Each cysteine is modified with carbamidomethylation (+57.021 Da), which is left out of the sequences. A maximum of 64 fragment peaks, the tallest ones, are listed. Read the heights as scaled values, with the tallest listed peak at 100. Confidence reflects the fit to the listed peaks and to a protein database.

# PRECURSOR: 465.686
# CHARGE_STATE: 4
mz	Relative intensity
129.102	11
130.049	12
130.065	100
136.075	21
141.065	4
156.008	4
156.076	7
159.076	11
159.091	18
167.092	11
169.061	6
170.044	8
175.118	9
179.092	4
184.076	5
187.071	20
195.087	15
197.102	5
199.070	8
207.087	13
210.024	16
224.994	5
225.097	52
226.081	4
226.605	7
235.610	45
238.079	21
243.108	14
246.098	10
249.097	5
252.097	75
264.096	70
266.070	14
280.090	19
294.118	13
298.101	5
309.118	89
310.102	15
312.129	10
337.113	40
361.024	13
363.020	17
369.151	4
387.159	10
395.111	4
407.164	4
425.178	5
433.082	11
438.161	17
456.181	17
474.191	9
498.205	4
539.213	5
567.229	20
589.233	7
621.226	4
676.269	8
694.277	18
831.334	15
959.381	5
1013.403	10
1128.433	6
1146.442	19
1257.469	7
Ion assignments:
y2 +HS: 243.11
y4 +SG: 387.16
y5 +S: 474.19
y7 +GY: 694.28
y8 +H: 831.33
y11 +GEE: 1146.44
b2 +HS: 225.10
b3 +S: 312.13
b4 +W: 498.21
y4-H2O: 369.15
y5-H2O: 456.18
y7-H2O: 676.27
y8-H2O²⁺: 407.16
y11-H2O: 1128.43
y12-H2O: 1257.47
b2-H2O: 207.09
b3-H2O: 294.12
b5-H2O: 567.23
a2: 197.10
Y immonium: 136.08
W immonium: 159.09
Ranking: {"HSSWSEGEEHGYSSGHS": 0.99}
PTMs: none
Elemental formula: C77H102N24O31
Monoisotopic mass: 1858.7143 Da
Explained intensity: 27%
Bonds covered: 9 of 16
Order taken from the database: H1-S2, S5-E6, G7-E9, G11-Y12, S14-G15, H16-S17

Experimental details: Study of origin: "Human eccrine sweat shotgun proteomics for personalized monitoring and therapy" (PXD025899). The sample was taken from Homo sapiens. Sample conditions: material: eccrine sweat; clinical group: healthy. Digestion was done with trypsin. MS used: Q Exactive Plus. Where isotope peaks gave a fragment's charge, it was converted to its singly charged m/z.